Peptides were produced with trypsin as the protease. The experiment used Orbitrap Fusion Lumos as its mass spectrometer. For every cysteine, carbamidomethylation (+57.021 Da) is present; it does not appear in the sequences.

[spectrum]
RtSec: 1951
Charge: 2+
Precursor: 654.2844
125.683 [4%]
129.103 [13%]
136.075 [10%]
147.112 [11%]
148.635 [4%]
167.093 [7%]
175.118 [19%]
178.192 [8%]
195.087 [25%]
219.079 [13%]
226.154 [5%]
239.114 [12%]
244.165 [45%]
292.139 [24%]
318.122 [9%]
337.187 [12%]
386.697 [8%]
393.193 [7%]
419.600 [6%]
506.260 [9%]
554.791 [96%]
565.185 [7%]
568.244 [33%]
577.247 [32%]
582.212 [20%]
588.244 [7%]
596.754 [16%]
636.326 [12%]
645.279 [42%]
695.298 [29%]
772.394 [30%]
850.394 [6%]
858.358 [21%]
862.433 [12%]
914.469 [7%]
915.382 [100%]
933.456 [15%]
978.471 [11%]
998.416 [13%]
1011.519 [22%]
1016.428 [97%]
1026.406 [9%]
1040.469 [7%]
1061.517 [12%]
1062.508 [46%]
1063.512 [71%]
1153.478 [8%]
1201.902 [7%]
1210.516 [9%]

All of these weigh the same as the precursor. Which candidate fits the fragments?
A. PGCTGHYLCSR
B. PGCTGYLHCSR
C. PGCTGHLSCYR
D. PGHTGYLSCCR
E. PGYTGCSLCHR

D. The number of matched b and y ions is 4 for A, 4 for B, 4 for C, 11 for D and 4 for E.

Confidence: 99%
What each peak is: 136.075 imm Y; 167.093 internal-GH-28; 175.118 y1; 195.087 internal-GH; 239.114 internal-HT; 292.139 b3; 318.122 y2-17; 393.193 b4; 565.185 y4-17; 568.244 y9-18^2+; 577.247 y9^2+; 582.212 y4; 596.754 y10-18^2+; 645.279 parent-18^2+; 695.298 y5; 858.358 y6; 915.382 y7; 998.416 y8-18; 1016.428 y8; 1153.478 y9; 1210.516 y10